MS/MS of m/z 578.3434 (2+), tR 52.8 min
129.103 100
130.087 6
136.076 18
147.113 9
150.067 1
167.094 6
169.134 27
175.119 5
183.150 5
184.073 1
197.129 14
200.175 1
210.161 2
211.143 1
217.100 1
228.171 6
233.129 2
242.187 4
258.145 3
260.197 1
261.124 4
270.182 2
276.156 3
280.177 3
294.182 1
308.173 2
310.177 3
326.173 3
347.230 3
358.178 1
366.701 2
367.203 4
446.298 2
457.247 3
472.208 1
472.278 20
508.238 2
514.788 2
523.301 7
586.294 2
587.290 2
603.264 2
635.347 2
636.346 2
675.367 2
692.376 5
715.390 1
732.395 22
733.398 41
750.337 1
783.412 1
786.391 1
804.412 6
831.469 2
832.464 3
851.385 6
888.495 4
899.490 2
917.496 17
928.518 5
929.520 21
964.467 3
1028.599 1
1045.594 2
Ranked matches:
- KVPVPYPVEK, probability 99%
Theoretical neutral mass: 1154.6699 Da
Identified fragments:
147.113,y1
276.156,y2
472.278,y4
635.347,y5
732.395,y6
366.701,y6^2+
831.469,y7
928.518,y8
228.171,b2
129.103,y1-H2O
130.087,y1-NH3
258.145,y2-H2O
210.161,b2-H2O
211.143,b2-NH3
200.175,a2
294.182,internal-PVP
326.173,internal-PVE
358.178,internal-PYP
457.247,internal-PVPY
136.076,Imm-Y

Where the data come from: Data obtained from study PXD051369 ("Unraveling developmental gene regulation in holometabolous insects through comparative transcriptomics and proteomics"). The material is from Bombyx mori. Conditions of this sample: material: whole animal; time: pupa, day 3 post-pupation; stage: pupa. Digestion of the proteins employed trypsin. Recorded with HCD fragmentation (instrument: Orbitrap Exploris 480).